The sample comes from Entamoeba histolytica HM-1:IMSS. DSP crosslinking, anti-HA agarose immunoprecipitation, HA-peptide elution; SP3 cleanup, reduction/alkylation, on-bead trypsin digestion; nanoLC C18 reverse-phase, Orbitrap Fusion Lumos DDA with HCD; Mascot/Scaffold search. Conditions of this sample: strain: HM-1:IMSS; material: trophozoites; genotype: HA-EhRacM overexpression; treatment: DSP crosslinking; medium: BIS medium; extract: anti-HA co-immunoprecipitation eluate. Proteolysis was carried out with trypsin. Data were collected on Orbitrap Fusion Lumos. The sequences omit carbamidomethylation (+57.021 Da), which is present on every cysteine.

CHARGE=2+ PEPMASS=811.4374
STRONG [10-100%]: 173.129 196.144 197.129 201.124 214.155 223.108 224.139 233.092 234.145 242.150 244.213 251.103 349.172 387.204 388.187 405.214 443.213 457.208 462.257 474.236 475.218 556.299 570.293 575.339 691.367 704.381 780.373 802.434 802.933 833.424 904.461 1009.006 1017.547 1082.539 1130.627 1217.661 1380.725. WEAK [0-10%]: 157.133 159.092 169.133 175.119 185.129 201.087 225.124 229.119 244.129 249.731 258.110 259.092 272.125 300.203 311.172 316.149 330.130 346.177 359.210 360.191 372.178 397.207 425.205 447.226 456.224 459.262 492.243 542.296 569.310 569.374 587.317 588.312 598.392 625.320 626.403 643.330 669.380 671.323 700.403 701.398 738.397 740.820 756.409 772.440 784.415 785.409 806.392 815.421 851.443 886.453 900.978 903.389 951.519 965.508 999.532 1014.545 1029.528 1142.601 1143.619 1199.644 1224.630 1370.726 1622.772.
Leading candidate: QLYSIIAEELLDSK
Conf.: 99%
Formula: C73H120N16O25; Error: -0.5 ppm; Share of listed intensity explained: 68%; Protein match: Uncharacterized protein (EHI_126970, C4LWX3); Residues: 479-492; Taxon: Entamoeba histolytica; Order taken from the database: Q1-L2, S13-K14
Fragment ions:
mz,ion
234.15,y2
349.17,y3
462.26,y4
575.34,y5
704.38,y6
833.42,y7
904.46,y8
1017.55,y9
1130.63,y10
1217.66,y11
1380.73,y12
242.15,b2
405.21,b3
492.24,b4
815.42,y7-H2O
886.45,y8-H2O
999.53,y9-H2O
1199.64,y11-H2O
738.40,y13-H2O²⁺
224.14,b2-H2O
225.12,b2-NH3
387.20,b3-H2O
388.19,b3-NH3
474.24,b4-H2O
475.22,b4-NH3
587.32,b5-H2O
700.40,b6-H2O
1029.53,b9-H2O
1142.60,b10-H2O
1370.73,b12-H2O
214.16,a2
802.43,precursor-H2O²⁺
157.13,int IA-CO
173.13,int SI-CO
185.13,int IA
201.09,int AE
201.12,int SI
223.11,int YS-CO
229.12,int LD
233.09,int YS-H2O
251.10,int YS
259.09,int EE
316.15,int LDS
330.13,int AEE
372.18,int EEL
443.21,int IAEE
802.93,precursor-H2O²⁺ M+1